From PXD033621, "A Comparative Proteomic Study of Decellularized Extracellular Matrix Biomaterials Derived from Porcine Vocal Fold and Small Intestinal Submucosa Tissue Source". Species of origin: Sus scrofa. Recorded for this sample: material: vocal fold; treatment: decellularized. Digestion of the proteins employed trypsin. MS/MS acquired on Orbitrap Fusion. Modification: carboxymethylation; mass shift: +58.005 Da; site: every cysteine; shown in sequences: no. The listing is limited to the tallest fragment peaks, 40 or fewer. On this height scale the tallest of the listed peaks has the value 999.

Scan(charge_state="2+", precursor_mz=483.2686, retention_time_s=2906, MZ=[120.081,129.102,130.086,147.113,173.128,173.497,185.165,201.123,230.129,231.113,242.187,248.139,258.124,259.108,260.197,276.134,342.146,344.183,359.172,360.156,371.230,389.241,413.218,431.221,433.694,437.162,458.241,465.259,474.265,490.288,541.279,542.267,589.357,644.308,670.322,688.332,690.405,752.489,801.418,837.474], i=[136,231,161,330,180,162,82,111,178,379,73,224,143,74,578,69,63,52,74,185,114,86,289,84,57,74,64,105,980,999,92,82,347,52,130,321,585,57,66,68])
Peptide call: QFTVTELK, almost certain
Mods: none; Formula: C44H72N10O14; Explained intensity: 77%; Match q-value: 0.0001; Measured neutral mass: 964.523 Da; Order taken from the database: none
Marked peaks: 120.081 F immonium, 129.102 y1-H2O, 130.086 y1-NH3, 147.113 y1, 173.128 int TV-CO, 201.123 int TV, 242.187 y2-H2O, 248.139 a2, 258.124 b2-H2O, 259.108 b2-NH3, 260.197 y2, 276.134 b2, 344.183 int TEL, 359.172 b3-H2O, 360.156 b3-NH3, 371.230 y3-H2O, 389.241 y3, 458.241 b4-H2O, 474.265 precursor-H2O^2, 490.288 y4, 589.357 y5, 688.332 b6-H2O, 690.405 y6, 801.418 b7-H2O, 837.474 y7